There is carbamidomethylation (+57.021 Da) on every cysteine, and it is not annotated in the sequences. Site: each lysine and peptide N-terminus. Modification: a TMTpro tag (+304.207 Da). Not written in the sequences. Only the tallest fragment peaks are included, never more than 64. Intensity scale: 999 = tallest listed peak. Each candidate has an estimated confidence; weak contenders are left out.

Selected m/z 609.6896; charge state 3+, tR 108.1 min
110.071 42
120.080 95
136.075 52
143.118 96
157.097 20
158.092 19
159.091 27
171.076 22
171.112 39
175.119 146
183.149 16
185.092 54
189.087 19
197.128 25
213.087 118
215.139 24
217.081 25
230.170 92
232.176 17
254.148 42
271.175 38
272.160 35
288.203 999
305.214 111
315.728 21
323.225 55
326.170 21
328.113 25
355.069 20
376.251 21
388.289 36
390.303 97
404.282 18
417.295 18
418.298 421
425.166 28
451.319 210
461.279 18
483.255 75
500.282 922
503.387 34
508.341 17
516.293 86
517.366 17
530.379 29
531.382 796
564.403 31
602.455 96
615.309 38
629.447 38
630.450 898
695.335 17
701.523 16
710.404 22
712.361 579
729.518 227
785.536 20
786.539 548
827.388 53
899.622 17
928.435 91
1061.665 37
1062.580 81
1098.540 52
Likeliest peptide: LLVVGITDPDPDIR, near certain, 99%
Mods: only the fixed ones
Matched intensity: 86%
Backbone bonds with an ion: 12 of 13
Protein: Serine/threonine-protein kinase mTOR (Mtor, Q9JLN9)
Peak assignments:
- 175.119: y1
- 288.203: y2
- 500.282: y4
- 615.309: y5
- 712.361: y6
- 827.388: y7
- 928.435: y8
- 1098.540: y10
- 418.298: b1
- 531.382: b2
- 630.450: b3
- 729.518: b4
- 786.539: b5
- 899.622: b6
- 158.092: y1-17
- 271.175: y2-17
- 483.255: y4-17
- 695.335: y6-17
- 390.303: a1
- 503.387: a2
- 602.455: a3
- 701.523: a4
- 143.118: GI-28 internal
- 157.097: VG internal
- 171.112: GI internal
- 185.092: DP-28 internal
- 189.087: TD-28 internal
- 197.128: IT-18 internal
- 213.087: DP internal
- 215.139: IT internal
- 217.081: TD internal
- 254.148: GIT-18 internal
- 272.160: GIT internal
- 326.170: PDI internal
- 328.113: DPD internal
- 425.166: DPDP internal
- 305.214: tag ion

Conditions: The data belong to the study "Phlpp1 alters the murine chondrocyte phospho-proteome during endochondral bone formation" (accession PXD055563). The sample was prepared from Mus musculus. Recorded for this sample: material: chondrocytes; extract: total protein (unenriched); fraction: 10. The peptides come from proteins digested with trypsin. Instrument for these spectra: Orbitrap Fusion Lumos.